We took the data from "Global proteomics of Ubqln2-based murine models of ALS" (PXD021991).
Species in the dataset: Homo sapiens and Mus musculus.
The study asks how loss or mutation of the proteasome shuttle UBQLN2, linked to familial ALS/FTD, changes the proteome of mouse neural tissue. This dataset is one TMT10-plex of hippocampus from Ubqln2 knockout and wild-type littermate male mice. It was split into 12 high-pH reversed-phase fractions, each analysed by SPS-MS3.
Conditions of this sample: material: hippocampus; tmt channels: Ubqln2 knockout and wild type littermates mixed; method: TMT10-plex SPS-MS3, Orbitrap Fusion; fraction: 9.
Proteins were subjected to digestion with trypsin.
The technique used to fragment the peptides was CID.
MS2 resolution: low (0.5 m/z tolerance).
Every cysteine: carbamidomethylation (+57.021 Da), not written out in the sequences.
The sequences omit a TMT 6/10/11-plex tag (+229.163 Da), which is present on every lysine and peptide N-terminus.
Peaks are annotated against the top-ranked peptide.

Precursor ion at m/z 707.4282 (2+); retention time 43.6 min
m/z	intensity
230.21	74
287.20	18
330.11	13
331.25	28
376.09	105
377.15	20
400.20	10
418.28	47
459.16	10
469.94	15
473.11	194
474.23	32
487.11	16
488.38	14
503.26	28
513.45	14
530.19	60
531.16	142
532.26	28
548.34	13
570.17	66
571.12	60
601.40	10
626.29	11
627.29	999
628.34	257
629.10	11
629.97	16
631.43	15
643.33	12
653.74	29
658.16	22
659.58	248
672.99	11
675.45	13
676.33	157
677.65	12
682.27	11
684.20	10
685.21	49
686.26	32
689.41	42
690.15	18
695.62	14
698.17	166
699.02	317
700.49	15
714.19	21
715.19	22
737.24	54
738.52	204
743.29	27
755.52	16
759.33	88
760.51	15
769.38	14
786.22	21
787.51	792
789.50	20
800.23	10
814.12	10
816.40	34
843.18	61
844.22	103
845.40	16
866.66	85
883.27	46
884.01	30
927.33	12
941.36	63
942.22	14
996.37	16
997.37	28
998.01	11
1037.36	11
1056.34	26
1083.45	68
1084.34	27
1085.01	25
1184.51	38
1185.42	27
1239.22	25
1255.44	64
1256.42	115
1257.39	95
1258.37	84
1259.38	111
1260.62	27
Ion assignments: 376.09 = y1 +K, 473.11 = y2 +P, 530.19 = y3 +G, 627.29 = y4 +P, 883.27 = y6 +QQ, 1083.45 = y8 +SL, 531.16 = b3 +TSL, 941.36 = b7, 503.26 = a3, 759.33 = a5, 698.17 = precursor-18^2, 377.15 = y1 M+1, 474.23 = y2 M+1, 532.26 = b3 M+1, 628.34 = y4 M+1, 942.22 = b7 M+1, 1084.34 = y8 M+1
Suggested sequence: TSLQQPGPK
Certainty: high
Could also be: none
Chemical formula: C57[13C]8H110N14[15N]2O18 | Precursor mass error: +1.8 ppm | Matched intensity: 38% | Bond coverage: 6 of 8 | Protein match: Protein piccolo (Pclo, Q9QYX7) | Residues: 319-327 | Order not shown by the fragments: S2-L3